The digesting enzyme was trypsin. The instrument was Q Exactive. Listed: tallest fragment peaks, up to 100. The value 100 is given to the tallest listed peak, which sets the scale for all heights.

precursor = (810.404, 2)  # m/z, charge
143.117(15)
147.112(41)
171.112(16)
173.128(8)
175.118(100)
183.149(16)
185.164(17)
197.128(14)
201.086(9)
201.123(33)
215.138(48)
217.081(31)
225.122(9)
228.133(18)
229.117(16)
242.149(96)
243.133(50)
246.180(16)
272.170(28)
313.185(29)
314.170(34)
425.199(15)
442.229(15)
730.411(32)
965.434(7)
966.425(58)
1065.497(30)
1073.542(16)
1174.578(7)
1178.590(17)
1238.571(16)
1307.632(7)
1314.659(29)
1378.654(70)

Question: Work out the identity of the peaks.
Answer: y1 (147.112), y2 (246.180), y7 (966.425), y8 (1065.497), y9 (1178.590), y10 (1307.632), y11 (1378.654), b2 (242.149), b3 (313.185), b4 (442.229), y11-64 (1314.659), b2-17 (225.122), b4-17 (425.199), AE internal (201.086), VE-28 internal (201.123), EL-28 internal (215.138), VE internal (229.117), EL internal (243.133), AEL internal (314.170)

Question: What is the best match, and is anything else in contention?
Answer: LQAELVEM(+15.99)Q(+0.98)EWVK (0.90)

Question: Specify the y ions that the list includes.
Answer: y1, y2, y7, y8, y9, y10 and y11.

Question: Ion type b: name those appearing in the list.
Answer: b2, b3 and b4.

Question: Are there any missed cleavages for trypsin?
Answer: Missed sites: 0.

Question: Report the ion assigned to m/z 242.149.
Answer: m/z 242.149 is assigned as b2, that is, the first 2 residues (LQ), charge 1+.